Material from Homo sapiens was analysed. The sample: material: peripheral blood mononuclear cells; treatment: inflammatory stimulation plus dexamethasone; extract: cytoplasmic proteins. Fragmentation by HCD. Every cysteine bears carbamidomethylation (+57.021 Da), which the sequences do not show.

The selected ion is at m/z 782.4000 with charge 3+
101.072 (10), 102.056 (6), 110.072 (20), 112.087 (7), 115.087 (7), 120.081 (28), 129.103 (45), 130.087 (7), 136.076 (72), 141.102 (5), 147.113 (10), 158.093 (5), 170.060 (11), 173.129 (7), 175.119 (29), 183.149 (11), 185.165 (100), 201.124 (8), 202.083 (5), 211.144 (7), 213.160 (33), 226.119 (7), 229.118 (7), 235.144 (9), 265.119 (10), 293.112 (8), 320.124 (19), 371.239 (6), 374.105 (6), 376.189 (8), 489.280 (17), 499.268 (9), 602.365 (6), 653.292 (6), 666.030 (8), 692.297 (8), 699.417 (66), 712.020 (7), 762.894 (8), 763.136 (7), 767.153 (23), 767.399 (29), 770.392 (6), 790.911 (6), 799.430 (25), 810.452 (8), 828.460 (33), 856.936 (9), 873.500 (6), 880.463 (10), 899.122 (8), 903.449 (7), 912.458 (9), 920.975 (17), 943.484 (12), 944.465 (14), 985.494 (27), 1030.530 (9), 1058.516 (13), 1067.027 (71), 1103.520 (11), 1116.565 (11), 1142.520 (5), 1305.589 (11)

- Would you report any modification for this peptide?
  No, none to report.

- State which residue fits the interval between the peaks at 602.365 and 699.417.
  Between the peaks lies a gap of 97.052, matching proline (P), for which the residue mass is 97.053.

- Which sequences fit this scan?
  LVYEQDRPLKCDEPILSNR 99%

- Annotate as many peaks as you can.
  101.072 → imm Q
102.056 → imm E
112.087 → imm R-NH3
136.076 → imm Y
158.093 → y1-NH3
173.129 → int(LS-CO)
175.119 → y1
183.149 → int(PL-CO)
185.165 → a2
201.124 → int(LS)
202.083 → int(SN)
211.144 → int(PL)
213.160 → b2
265.119 → int(YE-CO)
293.112 → int(YE)
489.280 → y4
499.268 → int(PLKC)
602.365 → y5
699.417 → y6
790.911 → y13-NH3(2+)
799.430 → y13(2+)
810.452 → y7-H2O
828.460 → y7
856.936 → y14(2+)
912.458 → y15-NH3(2+)
920.975 → y15(2+)
943.484 → y8
1058.516 → y17-NH3(2+)
1067.027 → y17(2+)
1103.520 → y9
1116.565 → y18(2+)

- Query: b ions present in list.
  b2.

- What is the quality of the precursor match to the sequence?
  Error in ppm: -2.7 (calculated m/z 782.4021).

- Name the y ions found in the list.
  y1, y4, y5, y6, y7, y8, y9, y13, y14, y15, y17 and y18.

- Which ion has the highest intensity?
  m/z 185.165 is a2: the first 2 residues (LV), charge 1+, minus CO.